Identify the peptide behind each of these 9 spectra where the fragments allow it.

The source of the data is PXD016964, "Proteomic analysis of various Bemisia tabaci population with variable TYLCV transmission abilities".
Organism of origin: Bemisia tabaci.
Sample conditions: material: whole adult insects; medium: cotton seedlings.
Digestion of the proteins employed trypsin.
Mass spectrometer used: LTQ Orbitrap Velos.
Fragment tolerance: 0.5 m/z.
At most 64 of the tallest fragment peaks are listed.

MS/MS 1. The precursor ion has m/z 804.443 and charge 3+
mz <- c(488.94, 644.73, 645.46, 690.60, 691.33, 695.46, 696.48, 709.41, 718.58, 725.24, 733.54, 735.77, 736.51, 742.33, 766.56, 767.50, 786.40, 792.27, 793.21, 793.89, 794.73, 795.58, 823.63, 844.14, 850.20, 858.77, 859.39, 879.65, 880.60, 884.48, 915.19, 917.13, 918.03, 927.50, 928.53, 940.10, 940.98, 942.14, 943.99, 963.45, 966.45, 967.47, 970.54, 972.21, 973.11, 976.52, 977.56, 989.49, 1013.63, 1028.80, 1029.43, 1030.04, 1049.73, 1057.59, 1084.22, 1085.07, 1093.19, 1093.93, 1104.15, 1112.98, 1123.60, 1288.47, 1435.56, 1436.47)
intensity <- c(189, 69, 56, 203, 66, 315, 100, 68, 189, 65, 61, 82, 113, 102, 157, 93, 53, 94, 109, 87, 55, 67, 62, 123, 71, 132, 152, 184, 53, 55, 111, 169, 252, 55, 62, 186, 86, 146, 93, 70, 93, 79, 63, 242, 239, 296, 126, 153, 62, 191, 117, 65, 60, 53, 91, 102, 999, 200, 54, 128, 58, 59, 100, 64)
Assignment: IIGAIDAATDPIDFPLAPALGIPK, carrying a sodium ion in place of a proton (+21.982 Da) at an undetermined site
Confidence in the match: very likely, 90%
Annotation: 488.94 = y10++ | 695.46 = y7+ | 696.48 = y7+ M+1 | 709.41 = b14-H2O++ | 718.58 = b14++ | 766.56 = y8+ | 767.50 = y8+ M+1 | 793.89 = y15++ | 823.63 = b16++ | 844.14 = y16++ | 850.20 = b17-H2O++ | 859.39 = b17++ | 879.65 = y9+ or y17++ | 915.19 = y18++ | 963.45 = b10+ | 976.52 = y10+ | 977.56 = y10+ M+1 | 1029.43 = y20++ | 1093.19 = y22++ | 1123.60 = y11+ | 1435.56 = b14+ | 1436.47 = b14+ M+1

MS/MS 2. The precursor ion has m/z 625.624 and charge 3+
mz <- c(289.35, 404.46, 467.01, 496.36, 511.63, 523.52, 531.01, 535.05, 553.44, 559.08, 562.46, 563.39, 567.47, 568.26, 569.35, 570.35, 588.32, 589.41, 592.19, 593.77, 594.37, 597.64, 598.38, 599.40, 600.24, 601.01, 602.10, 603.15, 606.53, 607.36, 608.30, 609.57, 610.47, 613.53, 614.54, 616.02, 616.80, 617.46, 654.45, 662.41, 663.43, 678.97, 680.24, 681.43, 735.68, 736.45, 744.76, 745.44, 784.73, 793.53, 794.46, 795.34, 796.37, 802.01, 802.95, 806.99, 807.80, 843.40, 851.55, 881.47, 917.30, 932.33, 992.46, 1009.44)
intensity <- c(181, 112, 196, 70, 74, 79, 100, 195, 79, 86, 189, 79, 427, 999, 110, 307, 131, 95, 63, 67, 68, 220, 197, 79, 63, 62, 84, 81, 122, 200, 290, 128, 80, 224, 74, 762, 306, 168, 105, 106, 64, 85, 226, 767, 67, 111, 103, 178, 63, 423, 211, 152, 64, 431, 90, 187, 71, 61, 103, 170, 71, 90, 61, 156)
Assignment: GDVNNQWKHDLYDGGR as its M+1 isotope
Confidence in the match: near certain, 98%
Annotation: 289.35 = y3+ | 404.46 = y4+ | 467.01 = y8++ | 531.01 = y9++ | 567.47 = y5+ or b15+++ | 568.26 = y14+++ | 606.53 = y15+++ | 654.45 = b11++ | 662.41 = y6-H2O+ | 680.24 = y6+ | 793.53 = b13++ | 802.01 = y13++ | 851.55 = y14++ | 932.33 = y8+

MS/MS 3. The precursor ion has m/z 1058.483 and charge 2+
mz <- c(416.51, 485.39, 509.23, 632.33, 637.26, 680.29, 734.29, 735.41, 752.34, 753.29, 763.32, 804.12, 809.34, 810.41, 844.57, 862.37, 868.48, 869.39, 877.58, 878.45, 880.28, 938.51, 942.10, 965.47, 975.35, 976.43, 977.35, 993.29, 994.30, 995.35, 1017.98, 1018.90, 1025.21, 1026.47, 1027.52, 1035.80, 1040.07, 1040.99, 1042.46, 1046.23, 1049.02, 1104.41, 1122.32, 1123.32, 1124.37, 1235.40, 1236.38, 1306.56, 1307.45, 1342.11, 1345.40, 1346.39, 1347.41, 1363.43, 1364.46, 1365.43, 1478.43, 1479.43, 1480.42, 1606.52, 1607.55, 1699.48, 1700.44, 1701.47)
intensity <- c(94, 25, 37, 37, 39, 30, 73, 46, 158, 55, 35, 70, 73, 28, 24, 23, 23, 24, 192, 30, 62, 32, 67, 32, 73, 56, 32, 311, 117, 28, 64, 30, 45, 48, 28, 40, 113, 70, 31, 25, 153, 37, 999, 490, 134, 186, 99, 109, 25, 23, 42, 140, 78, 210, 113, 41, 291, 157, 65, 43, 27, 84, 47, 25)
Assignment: MTEFKDQLPSEEC[+45.9877]DKLR as its M+1 isotope
Confidence in the match: near certain, 99%
Annotation: 509.23 = b4+ | 637.26 = b5+ | 680.29 = y5+ | 734.29 = b6-H2O+ | 752.34 = b6+ | 753.29 = b6+ M+1 | 809.34 = y6+ | 810.41 = y6+ M+1 | 862.37 = b7-H2O+ | 877.58 = y14++ | 880.28 = b7+ | 975.35 = b8-H2O+ | 993.29 = b8+ | 994.30 = b8+ M+1 | 1025.21 = y8+ | 1049.02 = parent-H2O++ | 1104.41 = y9-H2O+ | 1122.32 = y9+ | 1123.32 = y9+ M+1 | 1235.40 = y10+ | 1236.38 = y10+ M+1 | 1306.56 = b11+ | 1307.45 = b11+ M+1 | 1345.40 = y11-H2O+ | 1346.39 = y11-NH3+ | 1347.41 = y11-NH3+ M+1 | 1363.43 = y11+ | 1364.46 = y11+ M+1 | 1478.43 = y12+ | 1479.43 = y12+ M+1 | 1606.52 = y13+ | 1607.55 = y13+ M+1 | 1699.48 = b14+ | 1700.44 = b14+ M+1

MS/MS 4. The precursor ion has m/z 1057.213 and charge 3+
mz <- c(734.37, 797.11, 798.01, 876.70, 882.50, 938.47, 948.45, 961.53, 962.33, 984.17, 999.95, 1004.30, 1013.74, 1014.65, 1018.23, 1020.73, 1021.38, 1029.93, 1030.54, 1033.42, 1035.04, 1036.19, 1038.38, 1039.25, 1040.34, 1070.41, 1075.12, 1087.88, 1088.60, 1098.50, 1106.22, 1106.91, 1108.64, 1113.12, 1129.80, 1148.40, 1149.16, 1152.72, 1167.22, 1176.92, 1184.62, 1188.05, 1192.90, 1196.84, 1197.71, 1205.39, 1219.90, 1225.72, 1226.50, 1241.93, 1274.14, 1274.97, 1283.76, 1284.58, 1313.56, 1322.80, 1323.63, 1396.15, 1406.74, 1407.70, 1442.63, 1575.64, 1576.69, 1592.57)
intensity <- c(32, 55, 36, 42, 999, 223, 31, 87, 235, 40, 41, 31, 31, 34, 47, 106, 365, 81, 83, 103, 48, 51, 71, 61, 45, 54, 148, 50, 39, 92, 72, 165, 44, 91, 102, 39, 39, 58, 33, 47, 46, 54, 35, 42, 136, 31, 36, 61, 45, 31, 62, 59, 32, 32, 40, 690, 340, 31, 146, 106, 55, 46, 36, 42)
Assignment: NGIAPAPPGPPPPPMALPAFTDLTIDNSKDR as its M+2 isotope
Confidence in the match: toss-up, 55%
Alternative assignments: N[+0.9840]GIAPAPPGPPPPPMALPAFTDLTIDNSKDR as its M+1 isotope, long shot, 35%
A deamidated peptide is hard to tell from a heavier isotope of the unmodified one.
Annotation (first sequence): 734.37 = y6+ | 882.50 = y25+++ | 938.47 = y27+++ | 948.45 = y8+ | 1225.72 = y23++ | 1274.14 = y24++ | 1322.80 = y25++ | 1406.74 = y27++ or y12-H2O+

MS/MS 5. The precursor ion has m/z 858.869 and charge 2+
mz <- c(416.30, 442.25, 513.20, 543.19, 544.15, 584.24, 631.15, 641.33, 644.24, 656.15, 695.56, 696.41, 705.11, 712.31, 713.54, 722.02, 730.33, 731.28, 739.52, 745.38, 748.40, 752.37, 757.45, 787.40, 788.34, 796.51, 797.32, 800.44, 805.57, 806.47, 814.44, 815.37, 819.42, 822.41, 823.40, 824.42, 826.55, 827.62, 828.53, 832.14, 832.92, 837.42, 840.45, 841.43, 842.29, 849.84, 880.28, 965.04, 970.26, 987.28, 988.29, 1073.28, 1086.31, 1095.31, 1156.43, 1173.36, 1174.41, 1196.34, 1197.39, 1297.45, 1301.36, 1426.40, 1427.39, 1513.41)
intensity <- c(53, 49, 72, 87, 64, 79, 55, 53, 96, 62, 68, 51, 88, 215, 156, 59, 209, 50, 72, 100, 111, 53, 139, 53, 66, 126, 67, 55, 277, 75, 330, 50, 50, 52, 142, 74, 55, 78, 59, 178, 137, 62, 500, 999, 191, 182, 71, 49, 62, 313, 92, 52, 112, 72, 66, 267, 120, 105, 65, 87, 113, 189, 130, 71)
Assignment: ASDAAQSVQNTTTESNA + a sodium ion in place of a proton (+21.982 Da) (site open)
Confidence in the match: very likely, 90%
Annotation: 442.25 = y4+ | 543.19 = y5+ | 631.15 = b7+ | 644.24 = y6+ | 712.31 = b8-H2O+ | 730.33 = b8+ | 731.28 = b8+ M+1 | 745.38 = y7+ | 840.45 = b9-H2O+ | 849.84 = parent-H2O++ | 970.26 = y9-NH3+ | 987.28 = y9+ | 988.29 = y9+ M+1 | 1073.28 = b11+ | 1086.31 = y10+ | 1173.36 = y11+ | 1301.36 = y12+ | 1426.40 = b14+ | 1427.39 = b14+ M+1 | 1513.41 = b15+

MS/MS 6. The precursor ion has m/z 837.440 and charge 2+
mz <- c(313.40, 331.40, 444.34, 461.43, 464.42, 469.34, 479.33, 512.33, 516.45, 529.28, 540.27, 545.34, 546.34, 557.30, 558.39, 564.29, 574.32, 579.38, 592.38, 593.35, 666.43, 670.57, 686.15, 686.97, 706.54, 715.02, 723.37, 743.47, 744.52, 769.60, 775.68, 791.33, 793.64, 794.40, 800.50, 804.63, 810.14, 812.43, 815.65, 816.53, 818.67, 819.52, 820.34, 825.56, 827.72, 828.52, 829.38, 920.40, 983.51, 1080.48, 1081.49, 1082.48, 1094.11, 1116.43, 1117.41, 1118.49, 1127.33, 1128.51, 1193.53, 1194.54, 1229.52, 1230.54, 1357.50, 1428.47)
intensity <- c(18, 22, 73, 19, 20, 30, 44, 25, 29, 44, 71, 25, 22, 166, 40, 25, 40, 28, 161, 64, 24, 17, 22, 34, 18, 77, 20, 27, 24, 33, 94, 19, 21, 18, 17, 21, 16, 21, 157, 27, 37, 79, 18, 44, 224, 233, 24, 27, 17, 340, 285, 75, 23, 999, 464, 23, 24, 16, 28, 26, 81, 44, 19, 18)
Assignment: LMAQIPVEELTTEAK as its M+1 isotope
Confidence in the match: toss-up, 60%
Annotation: 444.34 = b4+ | 529.28 = a5+ | 540.27 = b5-NH3+ | 557.30 = b5+ | 558.39 = b5+ M+1 | 715.02 = y13++ | 827.72 = parent-H2O++ | 920.40 = y8+ | 1116.43 = y10+ | 1117.41 = y10+ M+1 | 1229.52 = y11+ | 1230.54 = y11+ M+1

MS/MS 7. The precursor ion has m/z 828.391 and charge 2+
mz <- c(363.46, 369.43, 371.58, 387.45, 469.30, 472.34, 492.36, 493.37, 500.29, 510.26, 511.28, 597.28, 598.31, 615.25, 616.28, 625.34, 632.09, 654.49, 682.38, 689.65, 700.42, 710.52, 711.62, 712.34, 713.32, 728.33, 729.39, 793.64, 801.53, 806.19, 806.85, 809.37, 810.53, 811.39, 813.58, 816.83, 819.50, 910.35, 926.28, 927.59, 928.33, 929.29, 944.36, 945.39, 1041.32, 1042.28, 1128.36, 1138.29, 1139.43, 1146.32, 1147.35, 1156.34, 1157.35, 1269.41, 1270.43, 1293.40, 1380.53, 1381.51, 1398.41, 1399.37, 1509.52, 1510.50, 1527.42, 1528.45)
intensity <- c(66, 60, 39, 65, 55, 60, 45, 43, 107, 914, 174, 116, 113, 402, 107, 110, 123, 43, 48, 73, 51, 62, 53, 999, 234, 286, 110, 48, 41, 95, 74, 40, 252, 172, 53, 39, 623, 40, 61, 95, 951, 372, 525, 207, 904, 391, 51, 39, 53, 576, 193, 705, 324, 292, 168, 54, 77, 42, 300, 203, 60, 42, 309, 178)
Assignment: KEELDLTDSDFSTR
Confidence in the match: near certain, 99%
Annotation: 472.34 = a4+ | 500.29 = b4+ | 510.26 = y4+ | 511.28 = y4+ M+1 | 597.28 = b5-H2O+ | 615.25 = b5+ | 616.28 = b5+ M+1 | 625.34 = y5+ | 712.34 = y6+ | 713.32 = y6+ M+1 | 728.33 = b6+ | 729.39 = b6+ M+1 | 809.37 = y7-H2O+ | 819.50 = parent-H2O++ | 910.35 = y8-H2O+ | 926.28 = b8-H2O+ | 928.33 = y8+ | 929.29 = y8+ M+1 | 944.36 = b8+ | 945.39 = b8+ M+1 | 1041.32 = y9+ | 1042.28 = y9+ M+1 | 1128.36 = b10-H2O+ | 1138.29 = y10-H2O+ | 1139.43 = y10-NH3+ | 1146.32 = b10+ | 1147.35 = b10+ M+1 | 1156.34 = y10+ | 1157.35 = y10+ M+1 | 1269.41 = y11+ | 1270.43 = y11+ M+1 | 1293.40 = b11+ | 1398.41 = y12+ | 1399.37 = y12+ M+1 | 1509.52 = y13-H2O+ | 1527.42 = y13+ | 1528.45 = y13+ M+1

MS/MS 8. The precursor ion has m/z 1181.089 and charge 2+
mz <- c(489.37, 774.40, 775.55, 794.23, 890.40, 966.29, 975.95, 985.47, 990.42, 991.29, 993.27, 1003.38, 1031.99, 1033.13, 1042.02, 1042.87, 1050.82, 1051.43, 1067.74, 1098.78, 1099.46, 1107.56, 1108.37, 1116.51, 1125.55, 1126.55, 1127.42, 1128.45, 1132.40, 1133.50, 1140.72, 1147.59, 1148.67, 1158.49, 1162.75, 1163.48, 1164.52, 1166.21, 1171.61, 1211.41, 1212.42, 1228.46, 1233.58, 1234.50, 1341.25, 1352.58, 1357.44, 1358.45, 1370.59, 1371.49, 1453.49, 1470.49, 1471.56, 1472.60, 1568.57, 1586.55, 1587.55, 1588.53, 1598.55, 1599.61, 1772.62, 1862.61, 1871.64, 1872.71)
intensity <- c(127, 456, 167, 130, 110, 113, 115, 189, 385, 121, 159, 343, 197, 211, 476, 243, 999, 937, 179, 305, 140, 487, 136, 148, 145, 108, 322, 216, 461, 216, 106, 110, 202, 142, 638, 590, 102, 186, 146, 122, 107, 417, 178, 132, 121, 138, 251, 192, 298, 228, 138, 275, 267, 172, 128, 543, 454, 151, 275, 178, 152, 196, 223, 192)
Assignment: LLALSC[+45.9877]DKLETHTDWVNDIK as its M+1 isotope
Confidence in the match: near certain, 99%
Annotation: 774.40 = y6+ | 775.55 = y6+ M+1 | 890.40 = b8+ | 985.47 = b9-H2O+ | 990.42 = y8+ | 991.29 = y8+ M+1 | 1003.38 = b9+ | 1031.99 = y17++ | 1050.82 = b18++ | 1107.56 = b19++ | 1127.42 = y9+ | 1128.45 = y9+ M+1 | 1132.40 = b10+ | 1133.50 = b10+ M+1 | 1171.61 = parent-H2O++ | 1211.41 = y10-NH3+ | 1212.42 = y10-NH3+ M+1 | 1228.46 = y10+ | 1233.58 = b11+ | 1234.50 = b11+ M+1 | 1352.58 = b12-H2O+ | 1357.44 = y11+ | 1358.45 = y11+ M+1 | 1370.59 = b12+ | 1371.49 = b12+ M+1 | 1453.49 = b13-H2O+ or y12-NH3+ | 1470.49 = y12+ | 1568.57 = b14-H2O+ | 1586.55 = b14+ | 1587.55 = b14+ M+1 | 1598.55 = y13+ | 1599.61 = y13+ M+1 | 1772.62 = b15+ | 1862.61 = y15+ | 1871.64 = b16+ | 1872.71 = b16+ M+1

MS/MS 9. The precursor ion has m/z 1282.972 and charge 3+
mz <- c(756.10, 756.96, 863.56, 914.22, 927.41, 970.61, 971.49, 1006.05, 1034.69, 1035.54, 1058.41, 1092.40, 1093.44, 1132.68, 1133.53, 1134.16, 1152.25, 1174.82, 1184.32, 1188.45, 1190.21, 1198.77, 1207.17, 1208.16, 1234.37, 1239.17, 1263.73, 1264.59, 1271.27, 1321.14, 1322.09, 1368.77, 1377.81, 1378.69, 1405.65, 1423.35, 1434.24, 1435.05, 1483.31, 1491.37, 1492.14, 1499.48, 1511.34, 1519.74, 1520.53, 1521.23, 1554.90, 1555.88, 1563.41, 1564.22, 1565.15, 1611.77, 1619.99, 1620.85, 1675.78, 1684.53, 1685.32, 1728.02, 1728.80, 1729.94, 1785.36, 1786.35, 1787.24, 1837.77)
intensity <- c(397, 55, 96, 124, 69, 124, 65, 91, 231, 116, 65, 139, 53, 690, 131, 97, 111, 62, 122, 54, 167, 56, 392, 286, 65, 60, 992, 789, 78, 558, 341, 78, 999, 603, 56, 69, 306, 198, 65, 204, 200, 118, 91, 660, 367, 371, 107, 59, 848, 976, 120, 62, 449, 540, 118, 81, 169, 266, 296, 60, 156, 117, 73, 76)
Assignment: MFLSELSGNIIDLC[+45.9877]PVGALTSKPYSFTARPWETR as its M+1 isotope
Confidence in the match: likely, 65%
Alternative assignments: MFLSELSGN[+0.9840]IIDLC[+45.9877]PVGALTSKPYSFTARPWETR, long shot, 35%
A deamidated peptide is hard to tell from a heavier isotope of the unmodified one.
Annotation (first sequence): 756.10 = y12++ | 863.56 = y14++ | 914.22 = y15++ | 970.61 = y16++ | 1006.05 = y17++ | 1034.69 = y18++ | 1092.40 = b10+ | 1093.44 = b10+ M+1 | 1132.68 = y20++ | 1152.25 = y31+++ | 1188.45 = b11-NH3+ | 1190.21 = y32+++ | 1207.17 = y21++ | 1239.17 = y33+++ | 1263.73 = y22++ | 1321.14 = y23++ | 1368.77 = y24-H2O++ | 1377.81 = y24++ | 1405.65 = a13+ | 1434.24 = y25++ | 1491.37 = y26++ | 1519.74 = y27++ | 1563.41 = y28++ | 1619.99 = y29++ | 1684.53 = y30++ | 1728.02 = y31++